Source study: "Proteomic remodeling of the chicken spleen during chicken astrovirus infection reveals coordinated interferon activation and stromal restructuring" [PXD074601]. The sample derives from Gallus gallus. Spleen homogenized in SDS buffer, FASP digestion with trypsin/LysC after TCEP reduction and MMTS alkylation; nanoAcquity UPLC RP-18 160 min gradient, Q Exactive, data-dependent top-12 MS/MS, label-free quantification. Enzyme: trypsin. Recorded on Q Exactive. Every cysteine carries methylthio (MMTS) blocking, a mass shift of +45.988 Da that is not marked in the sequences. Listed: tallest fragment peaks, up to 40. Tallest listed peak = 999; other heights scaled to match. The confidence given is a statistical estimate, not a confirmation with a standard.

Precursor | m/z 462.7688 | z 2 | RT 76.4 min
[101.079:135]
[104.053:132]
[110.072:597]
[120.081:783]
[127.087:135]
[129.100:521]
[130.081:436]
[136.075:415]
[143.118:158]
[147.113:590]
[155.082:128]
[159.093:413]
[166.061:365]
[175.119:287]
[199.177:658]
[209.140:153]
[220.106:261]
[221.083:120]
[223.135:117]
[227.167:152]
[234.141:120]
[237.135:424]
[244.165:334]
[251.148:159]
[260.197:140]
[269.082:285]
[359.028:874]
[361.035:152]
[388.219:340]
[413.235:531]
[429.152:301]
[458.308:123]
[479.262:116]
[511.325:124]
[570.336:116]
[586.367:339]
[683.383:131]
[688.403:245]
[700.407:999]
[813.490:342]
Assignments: 147.113 (y1), 260.197 (y2), 688.403 (y5), 413.235 (y6++), 237.135 (b2), 479.262 (b4), 209.140 (a2), 110.072 (imm H), 159.093 (imm W)
Rank 1: VHLEWLK
Certainty: 99%
Modified residues: none
Molecular formula: C45H69N11O10
Calculated monoisotopic mass: 923.5229 Da
Matched intensity: 25%
Bond coverage: 5 of 6
Neutral mass: 923.523 Da
Residues the ladder does not order: L3-E4